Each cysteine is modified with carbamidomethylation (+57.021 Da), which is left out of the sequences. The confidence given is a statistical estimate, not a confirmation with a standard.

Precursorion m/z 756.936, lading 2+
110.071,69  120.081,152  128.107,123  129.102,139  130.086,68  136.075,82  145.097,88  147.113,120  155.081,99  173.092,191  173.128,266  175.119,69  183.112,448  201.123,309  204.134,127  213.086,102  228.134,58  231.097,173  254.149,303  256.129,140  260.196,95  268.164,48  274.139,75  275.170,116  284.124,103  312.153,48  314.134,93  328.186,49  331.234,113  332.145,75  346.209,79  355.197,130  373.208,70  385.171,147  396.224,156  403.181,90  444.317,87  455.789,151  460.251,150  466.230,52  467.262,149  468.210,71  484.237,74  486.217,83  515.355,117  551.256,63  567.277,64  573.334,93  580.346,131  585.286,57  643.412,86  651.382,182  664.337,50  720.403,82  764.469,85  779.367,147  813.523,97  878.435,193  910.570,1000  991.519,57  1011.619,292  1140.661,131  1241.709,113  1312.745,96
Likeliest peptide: VTATETPGLQALALK
Confidence in the match: 99%
Mods: none; Share of listed intensity explained: 71%; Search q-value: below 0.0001; Protein: Coatomer subunit epsilon (COPIepsilon, B7FUJ7); Residues: 59-73; Order taken from the database: V1-T2, G8-L9
Ions assigned: [(147.11, "y1+"), (260.20, "y2+"), (331.23, "y3+"), (444.32, "y4+"), (515.36, "y5+"), (643.41, "y6+"), (813.52, "y8+"), (910.57, "y9+"), (455.79, "y9++"), (1011.62, "y10+"), (1140.66, "y11+"), (1241.71, "y12+"), (1312.75, "y13+"), (201.12, "b2+"), (373.21, "b4+"), (129.10, "y1-H2O+"), (130.09, "y1-NH3+"), (183.11, "b2-H2O+"), (254.15, "b3-H2O+"), (355.20, "b4-H2O+"), (484.24, "b5-H2O+"), (585.29, "b6-H2O+"), (173.13, "a2+"), (145.10, "internal TA-CO"), (155.08, "internal PG"), (173.09, "internal TA"), (213.09, "internal TE-H2O"), (231.10, "internal TE"), (256.13, "internal TPG"), (268.16, "internal PGL"), (274.14, "internal TAT"), (314.13, "internal TET-H2O"), (332.15, "internal TET"), (385.17, "internal ETPG"), (396.22, "internal PGLQ"), (403.18, "internal TATE"), (467.26, "internal PGLQA"), (580.35, "internal PGLQAL")]

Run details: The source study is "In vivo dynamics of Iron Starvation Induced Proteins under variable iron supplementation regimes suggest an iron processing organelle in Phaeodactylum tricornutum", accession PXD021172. The material is from Phaeodactylum tricornutum. Conditions of this sample: material: cells. The peptides result from digestion with trypsin. Tandem mass spectra were obtained on Q Exactive Plus.